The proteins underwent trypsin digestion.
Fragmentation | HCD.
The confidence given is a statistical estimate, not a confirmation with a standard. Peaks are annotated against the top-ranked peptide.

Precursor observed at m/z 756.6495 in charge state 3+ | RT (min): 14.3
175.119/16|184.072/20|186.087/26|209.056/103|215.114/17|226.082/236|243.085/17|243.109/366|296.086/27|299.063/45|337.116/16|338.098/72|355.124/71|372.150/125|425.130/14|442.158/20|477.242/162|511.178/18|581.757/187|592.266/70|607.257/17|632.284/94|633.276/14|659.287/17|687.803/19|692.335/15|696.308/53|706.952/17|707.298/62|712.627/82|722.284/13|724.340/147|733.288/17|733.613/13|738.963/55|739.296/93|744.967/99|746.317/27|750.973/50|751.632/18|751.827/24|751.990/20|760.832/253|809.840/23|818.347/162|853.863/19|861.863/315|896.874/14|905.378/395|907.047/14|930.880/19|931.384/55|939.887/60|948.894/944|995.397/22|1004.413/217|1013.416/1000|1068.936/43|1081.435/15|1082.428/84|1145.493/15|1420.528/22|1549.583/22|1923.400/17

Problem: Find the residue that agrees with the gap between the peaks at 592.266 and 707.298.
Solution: The spacing comes out at 115.032. That corresponds to aspartate (D), residue mass 115.027.

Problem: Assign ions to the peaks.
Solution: 175.119 y1 +R; 477.242 y4 +SQS; 592.266 y5 +D; 707.298 y6 +D; 581.757 y10²⁺; 632.284 y11²⁺ +T; 696.308 y12²⁺ +Q; 760.832 y13²⁺ +E; 818.347 y14²⁺ +D; 861.863 y15²⁺ +S; 905.378 y16²⁺ +S; 948.894 y17²⁺ +S; 1013.416 y18²⁺ +E; 243.109 b2 +NQ; 372.150 b3 +E; 1145.493 y10-NH3; 687.803 y12-NH3²⁺; 751.827 y13-H2O²⁺; 809.840 y14-NH3²⁺; 939.887 y17-H2O²⁺; 1004.413 y18-H2O²⁺; 1068.936 y19-NH3²⁺; 226.082 b2-NH3; 355.124 b3-NH3; 442.158 b4-NH3; 215.114 a2; 750.973 prec-NH3³⁺

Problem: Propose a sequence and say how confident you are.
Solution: NQESSSDEQTPSRDDDSQSR
Reliability: 99%

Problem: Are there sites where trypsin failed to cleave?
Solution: 1 left uncut: after R13.

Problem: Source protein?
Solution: NK-tumor recognition protein (NKTR, P30414), residues 1293 to 1312.

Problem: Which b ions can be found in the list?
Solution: b2 and b3.

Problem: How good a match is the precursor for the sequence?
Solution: The error is +4.3 ppm, given a calculated m/z of 756.6463.